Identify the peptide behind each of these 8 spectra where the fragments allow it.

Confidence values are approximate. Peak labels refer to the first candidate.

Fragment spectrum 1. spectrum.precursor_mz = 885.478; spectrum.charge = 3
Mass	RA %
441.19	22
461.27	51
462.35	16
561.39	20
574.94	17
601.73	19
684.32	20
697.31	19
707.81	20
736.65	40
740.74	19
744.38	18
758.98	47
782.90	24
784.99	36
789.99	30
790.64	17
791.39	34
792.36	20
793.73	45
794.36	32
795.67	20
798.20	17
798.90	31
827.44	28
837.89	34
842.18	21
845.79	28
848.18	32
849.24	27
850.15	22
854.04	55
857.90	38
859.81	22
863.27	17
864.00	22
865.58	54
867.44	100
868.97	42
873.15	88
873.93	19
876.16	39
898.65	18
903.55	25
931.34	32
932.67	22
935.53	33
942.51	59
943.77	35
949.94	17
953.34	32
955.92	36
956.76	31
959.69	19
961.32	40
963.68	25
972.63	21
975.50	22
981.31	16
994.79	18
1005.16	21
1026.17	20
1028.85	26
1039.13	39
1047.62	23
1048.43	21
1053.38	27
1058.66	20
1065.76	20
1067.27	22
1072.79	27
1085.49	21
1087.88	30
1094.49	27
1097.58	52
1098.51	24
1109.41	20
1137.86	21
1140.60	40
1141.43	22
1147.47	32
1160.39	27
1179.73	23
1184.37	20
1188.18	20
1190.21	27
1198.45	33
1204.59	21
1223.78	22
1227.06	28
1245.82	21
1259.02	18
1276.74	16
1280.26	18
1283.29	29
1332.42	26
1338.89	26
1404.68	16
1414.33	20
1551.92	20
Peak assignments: [(744.38, "y7"), (959.69, "y9"), (1072.79, "y10"), (1026.17, "y20++"), (791.39, "b16++"), (848.18, "b17++"), (955.92, "b19++"), (1047.62, "b21++"), (1140.60, "b23++"), (461.27, "y4 or b4"), (827.44, "y8-H2O or a8"), (1097.58, "y22++ or b22++")]
Peptide candidates:
- FEALAAHDAIVEVSGALNTIAVSLNK picked at isotope +1 [99%]
Calculated mass: 2652.4123 Da; Cleavages seen: 6 of 25; Protein: fumarate hydratase (KP509_28G057900, A0A8T2REF4)

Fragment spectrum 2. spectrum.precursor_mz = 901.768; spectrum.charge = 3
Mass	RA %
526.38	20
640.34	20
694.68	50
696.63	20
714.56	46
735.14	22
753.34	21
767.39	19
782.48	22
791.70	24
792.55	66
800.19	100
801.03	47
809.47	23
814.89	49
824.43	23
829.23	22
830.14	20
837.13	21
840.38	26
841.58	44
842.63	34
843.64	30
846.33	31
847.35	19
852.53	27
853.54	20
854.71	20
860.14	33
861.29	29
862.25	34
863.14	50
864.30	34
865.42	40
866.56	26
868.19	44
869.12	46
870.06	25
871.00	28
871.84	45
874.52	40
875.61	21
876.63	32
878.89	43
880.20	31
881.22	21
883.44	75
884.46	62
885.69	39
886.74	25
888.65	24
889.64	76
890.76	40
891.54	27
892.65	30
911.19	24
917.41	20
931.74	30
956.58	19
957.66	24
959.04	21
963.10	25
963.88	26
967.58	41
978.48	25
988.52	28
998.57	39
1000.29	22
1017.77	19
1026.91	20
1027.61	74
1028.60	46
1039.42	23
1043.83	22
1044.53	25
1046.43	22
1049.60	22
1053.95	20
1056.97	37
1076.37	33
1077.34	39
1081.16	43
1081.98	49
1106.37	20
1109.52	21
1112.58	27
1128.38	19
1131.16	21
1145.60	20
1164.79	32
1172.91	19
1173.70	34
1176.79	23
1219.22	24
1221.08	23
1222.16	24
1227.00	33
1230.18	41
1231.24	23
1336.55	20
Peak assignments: [(526.38, "y5"), (640.34, "y6"), (1044.53, "y9"), (931.74, "y16++"), (988.52, "y17++"), (1081.16, "y19++"), (841.58, "b8"), (967.58, "b17++"), (1230.18, "b22++")]
Peptide candidates:
- AEEIVANNPNAYMLQQFENPANPK picked at isotope +1 [50%]

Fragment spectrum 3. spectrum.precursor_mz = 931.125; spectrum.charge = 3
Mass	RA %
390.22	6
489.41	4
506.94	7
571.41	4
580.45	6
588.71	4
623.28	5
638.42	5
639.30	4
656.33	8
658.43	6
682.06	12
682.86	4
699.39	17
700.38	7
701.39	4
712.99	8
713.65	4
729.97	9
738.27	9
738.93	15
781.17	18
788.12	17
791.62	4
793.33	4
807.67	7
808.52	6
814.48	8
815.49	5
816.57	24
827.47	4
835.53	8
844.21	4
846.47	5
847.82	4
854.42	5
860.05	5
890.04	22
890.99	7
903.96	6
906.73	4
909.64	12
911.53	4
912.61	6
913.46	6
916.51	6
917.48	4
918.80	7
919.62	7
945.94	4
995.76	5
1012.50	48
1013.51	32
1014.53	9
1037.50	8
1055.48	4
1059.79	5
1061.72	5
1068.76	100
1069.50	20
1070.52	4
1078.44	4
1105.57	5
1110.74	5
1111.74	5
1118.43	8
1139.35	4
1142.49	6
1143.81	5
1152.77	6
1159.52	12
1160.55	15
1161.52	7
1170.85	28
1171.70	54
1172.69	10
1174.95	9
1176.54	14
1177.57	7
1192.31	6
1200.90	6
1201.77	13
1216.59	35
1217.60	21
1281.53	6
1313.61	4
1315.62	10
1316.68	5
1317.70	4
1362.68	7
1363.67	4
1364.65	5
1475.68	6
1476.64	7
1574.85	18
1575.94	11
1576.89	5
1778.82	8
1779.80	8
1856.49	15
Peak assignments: [(390.22, "y3"), (699.39, "y6"), (814.48, "y7"), (1012.50, "y9"), (1159.52, "y10"), (1216.59, "y11"), (1315.62, "y12"), (1110.74, "y20++"), (1174.95, "y21++"), (1105.57, "b11"), (1176.54, "b12"), (1362.68, "b13"), (682.06, "b13++"), (1475.68, "b14"), (738.27, "b14++"), (1574.85, "b15"), (788.12, "b15++"), (816.57, "b16++"), (1778.82, "b17"), (890.04, "b17++"), (1313.61, "b25-H2O++"), (815.49, "y7 13C"), (1013.51, "y9 13C"), (1177.57, "b12 13C"), (1217.60, "y11 13C"), (1316.68, "y12 13C"), (1363.67, "b13 13C"), (1476.64, "b14 13C"), (1575.94, "b15 13C"), (1779.80, "b17 13C")]
Peptide candidates:
- QAAATQFGSGWAWLVGM[+15.9949]PTDPLVENK picked at isotope +1 [99%]
Calculated mass: 2789.3483 Da; Cleavages seen: 12 of 25; Protein: superoxide dismutase (KP509_01G120000, A0A8T2VKH7)

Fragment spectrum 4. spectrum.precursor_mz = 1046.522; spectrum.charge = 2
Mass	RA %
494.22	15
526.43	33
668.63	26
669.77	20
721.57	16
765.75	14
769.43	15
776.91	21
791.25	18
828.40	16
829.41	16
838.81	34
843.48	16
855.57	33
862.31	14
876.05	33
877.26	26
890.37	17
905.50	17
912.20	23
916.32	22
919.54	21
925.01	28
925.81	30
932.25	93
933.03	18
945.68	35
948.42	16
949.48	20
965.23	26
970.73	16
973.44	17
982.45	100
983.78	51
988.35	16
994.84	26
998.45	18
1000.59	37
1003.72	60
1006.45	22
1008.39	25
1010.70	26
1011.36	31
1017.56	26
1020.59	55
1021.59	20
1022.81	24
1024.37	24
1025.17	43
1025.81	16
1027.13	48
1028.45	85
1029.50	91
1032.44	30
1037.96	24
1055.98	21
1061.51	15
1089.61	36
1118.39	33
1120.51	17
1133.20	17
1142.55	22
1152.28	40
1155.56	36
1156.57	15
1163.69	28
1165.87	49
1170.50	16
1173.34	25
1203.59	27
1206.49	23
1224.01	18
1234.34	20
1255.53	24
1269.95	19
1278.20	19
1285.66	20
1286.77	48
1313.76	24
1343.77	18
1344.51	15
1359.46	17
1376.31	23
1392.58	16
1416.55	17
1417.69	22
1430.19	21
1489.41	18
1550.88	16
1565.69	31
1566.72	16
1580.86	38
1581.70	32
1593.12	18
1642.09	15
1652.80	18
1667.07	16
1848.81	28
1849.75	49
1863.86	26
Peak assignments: [(526.43, "y5"), (769.43, "y7"), (1286.77, "y11"), (1417.69, "y12"), (1580.86, "y13"), (791.25, "y13++"), (932.25, "y16++"), (982.45, "y17++"), (919.54, "b8"), (1848.81, "b16"), (494.22, "b5-H2O"), (1581.70, "y13 13C")]
Peptide candidates:
- KTPNAYMLQQ[+0.9840]FENPANPK [35%]
- KTPNAYMLQ[+0.9840]QFENPANPK [5%]

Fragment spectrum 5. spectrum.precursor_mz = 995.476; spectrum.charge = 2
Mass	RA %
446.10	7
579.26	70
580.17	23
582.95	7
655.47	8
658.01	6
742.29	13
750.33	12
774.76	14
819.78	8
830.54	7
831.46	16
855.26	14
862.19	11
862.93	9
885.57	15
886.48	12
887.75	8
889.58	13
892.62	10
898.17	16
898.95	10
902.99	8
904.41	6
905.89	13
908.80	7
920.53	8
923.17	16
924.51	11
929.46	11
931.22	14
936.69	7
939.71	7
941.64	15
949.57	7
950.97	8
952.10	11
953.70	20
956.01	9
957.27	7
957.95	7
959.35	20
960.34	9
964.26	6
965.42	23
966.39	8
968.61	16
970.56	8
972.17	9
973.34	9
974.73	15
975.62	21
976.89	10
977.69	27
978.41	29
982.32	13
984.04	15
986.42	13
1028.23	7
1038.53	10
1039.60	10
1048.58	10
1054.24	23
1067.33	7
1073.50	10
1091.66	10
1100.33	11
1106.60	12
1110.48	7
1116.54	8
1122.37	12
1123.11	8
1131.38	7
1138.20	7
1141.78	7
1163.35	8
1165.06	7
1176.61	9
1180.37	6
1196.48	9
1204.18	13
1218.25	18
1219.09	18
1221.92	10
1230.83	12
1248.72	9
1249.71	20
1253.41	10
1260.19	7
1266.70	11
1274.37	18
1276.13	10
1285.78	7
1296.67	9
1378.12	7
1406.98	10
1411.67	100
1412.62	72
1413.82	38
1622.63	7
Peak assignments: [(579.26, "y6"), (742.29, "y7"), (855.26, "y8"), (1067.33, "y10"), (1196.48, "y11"), (1038.53, "b11"), (1248.72, "b13"), (1411.67, "b14"), (1622.63, "b17"), (986.42, "parent-H2O++"), (580.17, "y6 13C"), (1412.62, "b14 13C")]
Peptide candidates:
- IAGGPLGEVEDPLYPGGSFD [75%]

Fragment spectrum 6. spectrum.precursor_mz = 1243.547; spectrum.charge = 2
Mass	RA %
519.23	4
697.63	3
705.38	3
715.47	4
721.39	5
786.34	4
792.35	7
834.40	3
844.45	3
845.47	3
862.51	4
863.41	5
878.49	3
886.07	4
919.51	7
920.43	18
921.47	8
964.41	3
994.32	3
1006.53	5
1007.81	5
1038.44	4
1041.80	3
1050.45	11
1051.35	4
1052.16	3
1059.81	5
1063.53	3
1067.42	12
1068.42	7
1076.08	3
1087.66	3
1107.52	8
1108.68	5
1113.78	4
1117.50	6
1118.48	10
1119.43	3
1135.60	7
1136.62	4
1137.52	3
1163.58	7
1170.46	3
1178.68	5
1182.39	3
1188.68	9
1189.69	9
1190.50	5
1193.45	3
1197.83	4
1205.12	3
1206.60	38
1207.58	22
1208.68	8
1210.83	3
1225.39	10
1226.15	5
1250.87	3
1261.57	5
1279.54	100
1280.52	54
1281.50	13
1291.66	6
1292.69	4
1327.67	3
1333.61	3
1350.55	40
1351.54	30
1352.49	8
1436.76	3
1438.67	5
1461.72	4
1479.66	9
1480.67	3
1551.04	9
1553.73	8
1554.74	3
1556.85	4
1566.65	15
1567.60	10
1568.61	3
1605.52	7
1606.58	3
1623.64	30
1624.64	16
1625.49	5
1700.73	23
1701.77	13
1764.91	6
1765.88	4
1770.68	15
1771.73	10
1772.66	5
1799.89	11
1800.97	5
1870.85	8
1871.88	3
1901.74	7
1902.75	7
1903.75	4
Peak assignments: [(519.23, "y5"), (721.39, "y7"), (792.35, "y8"), (863.41, "y9"), (920.43, "y10"), (1067.42, "y11"), (1182.39, "y12"), (1279.54, "y13"), (1350.55, "y14"), (1479.66, "y15"), (1566.65, "y16"), (1623.64, "y17"), (1770.68, "y18"), (1901.74, "y19"), (715.47, "b6"), (862.51, "b7"), (919.51, "b8"), (1006.53, "b9"), (1135.60, "b10"), (1206.60, "b11"), (1764.91, "b17"), (1050.45, "y11-NH3"), (1261.57, "y13-H2O"), (1333.61, "y14-NH3"), (844.45, "b7-H2O"), (1117.50, "b10-H2O"), (1118.48, "b10-NH3"), (1188.68, "b11-H2O"), (834.40, "a7"), (1107.52, "a10"), (921.47, "y10 13C"), (1051.35, "y11-NH3 13C"), (1068.42, "y11 13C"), (1119.43, "b10-NH3 13C"), (1136.62, "b10 13C"), (1207.58, "b11 13C"), (1280.52, "y13 13C"), (1351.54, "y14 13C"), (1480.67, "y15 13C"), (1567.60, "y16 13C"), (1624.64, "y17 13C"), (1765.88, "b17 13C"), (1771.73, "y18 13C"), (1902.75, "y19 13C")]
Peptide candidates:
- ELVEIMFGSEAPDFGAASDGDGDR picked at isotope +1 [99%]
Calculated mass: 2484.0751 Da; Cleavages seen: 14 of 23; Protein: phosphoglucomutase (alpha-D-glucose-1,6-bisphosphate-dependent) (KP509_23G070000, A0A8T2S3I0)

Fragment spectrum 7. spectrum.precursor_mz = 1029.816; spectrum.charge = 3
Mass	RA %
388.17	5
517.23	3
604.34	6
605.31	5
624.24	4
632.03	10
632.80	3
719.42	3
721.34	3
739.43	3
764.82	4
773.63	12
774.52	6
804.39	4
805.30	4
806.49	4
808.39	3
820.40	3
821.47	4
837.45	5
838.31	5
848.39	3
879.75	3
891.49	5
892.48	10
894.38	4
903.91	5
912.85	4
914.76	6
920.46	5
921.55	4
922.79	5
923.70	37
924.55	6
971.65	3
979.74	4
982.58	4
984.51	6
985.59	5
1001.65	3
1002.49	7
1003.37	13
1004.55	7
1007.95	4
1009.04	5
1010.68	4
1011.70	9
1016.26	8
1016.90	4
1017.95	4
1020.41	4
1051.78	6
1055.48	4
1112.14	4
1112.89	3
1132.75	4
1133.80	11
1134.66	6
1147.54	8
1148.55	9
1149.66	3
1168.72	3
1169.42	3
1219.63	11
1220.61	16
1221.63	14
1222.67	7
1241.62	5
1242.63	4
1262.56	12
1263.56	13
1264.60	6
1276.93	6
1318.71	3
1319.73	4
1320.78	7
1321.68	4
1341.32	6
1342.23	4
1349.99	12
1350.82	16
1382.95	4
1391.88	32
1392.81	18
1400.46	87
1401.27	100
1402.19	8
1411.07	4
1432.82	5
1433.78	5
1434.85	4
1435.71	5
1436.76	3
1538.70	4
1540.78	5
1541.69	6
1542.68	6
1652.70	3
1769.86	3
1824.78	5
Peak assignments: [(388.17, "y4"), (821.47, "y8"), (984.51, "y9"), (1055.48, "y10"), (1241.62, "y11"), (1541.69, "y14"), (1824.78, "y17"), (624.24, "b6"), (1147.54, "b11"), (1262.56, "b12"), (632.03, "b12++"), (773.63, "b15++"), (923.70, "b18++"), (1016.26, "b19++"), (1133.80, "b21++"), (1219.63, "b23++"), (1349.99, "b25++"), (1400.46, "b26++"), (517.23, "y5-H2O"), (804.39, "y8-NH3"), (808.39, "b8-H2O"), (1391.88, "b26-H2O++"), (1242.63, "y11 13C"), (1542.68, "y14 13C")]
Peptide candidates:
- GPIENLSDHLADPSVN[+0.9840]NAWAYATNFTPGN picked at isotope +1 [40%]
- GPIENLSDHLADPSVNN[+0.9840]AWAYATNFTPGN picked at isotope +1 [30%]
- GPIENLSDHLADPSVNNAWAYATNFTPGN picked at isotope +2 [20%]
A deamidated peptide is hard to tell from a heavier isotope of the unmodified one.
Protein: Chlorophyll a-b binding protein, chloroplastic (KP509_17G067600, A0A8T2SXU4)

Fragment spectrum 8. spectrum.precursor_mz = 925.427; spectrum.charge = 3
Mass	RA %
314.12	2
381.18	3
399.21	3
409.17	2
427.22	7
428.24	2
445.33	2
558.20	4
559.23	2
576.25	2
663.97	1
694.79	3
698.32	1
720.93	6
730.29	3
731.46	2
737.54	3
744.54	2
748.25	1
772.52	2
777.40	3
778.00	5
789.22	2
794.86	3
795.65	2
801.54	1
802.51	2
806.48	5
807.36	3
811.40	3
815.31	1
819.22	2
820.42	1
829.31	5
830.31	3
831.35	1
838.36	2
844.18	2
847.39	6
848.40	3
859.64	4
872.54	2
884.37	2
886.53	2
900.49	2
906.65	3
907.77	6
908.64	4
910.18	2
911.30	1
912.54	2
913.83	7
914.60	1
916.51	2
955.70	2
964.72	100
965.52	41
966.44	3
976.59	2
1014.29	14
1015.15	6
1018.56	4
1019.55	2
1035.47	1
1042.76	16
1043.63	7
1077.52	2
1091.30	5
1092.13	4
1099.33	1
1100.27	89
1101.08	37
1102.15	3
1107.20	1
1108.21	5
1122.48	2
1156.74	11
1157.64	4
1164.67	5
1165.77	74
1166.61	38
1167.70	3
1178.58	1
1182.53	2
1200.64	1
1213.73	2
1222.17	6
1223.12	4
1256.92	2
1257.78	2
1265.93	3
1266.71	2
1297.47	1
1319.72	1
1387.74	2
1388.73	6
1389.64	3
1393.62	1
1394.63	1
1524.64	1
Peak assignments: [(381.18, "y3"), (806.48, "y7"), (1018.56, "y9"), (737.54, "y14++"), (794.86, "y15++"), (859.64, "y16++"), (964.72, "y18++"), (1014.29, "y19++"), (1042.76, "y20++"), (1100.27, "y21++"), (1165.77, "y22++"), (1222.17, "y23++"), (445.33, "b4"), (576.25, "b5"), (847.39, "b8"), (1156.74, "y22-H2O++"), (427.22, "b4-H2O"), (558.20, "b5-H2O"), (730.29, "b7-H2O"), (829.31, "b8-H2O"), (428.24, "b4-H2O 13C"), (559.23, "b5-H2O 13C"), (731.46, "b7-H2O 13C"), (807.36, "y7 13C"), (848.40, "b8 13C"), (1019.55, "y9 13C")]
Peptide candidates:
- EDSIMN[+0.9840]GVPLEDFGGGHPDPNLTYAK [98%]
Calculated mass: 2773.2541 Da; Cleavages seen: 12 of 25; Protein: phosphoglucomutase (alpha-D-glucose-1,6-bisphosphate-dependent) (KP509_23G070000, A0A8T2S3I0)

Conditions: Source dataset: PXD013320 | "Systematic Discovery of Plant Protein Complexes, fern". Sample species: Ceratopteris richardii. Experimental condition: run type: fraction series; material: frond extract; extract: native extract, size exclusion chromatography. Enzymatic digestion was performed using trypsin. The instrument was Orbitrap Fusion. MS2 resolution: low (0.5 m/z tolerance).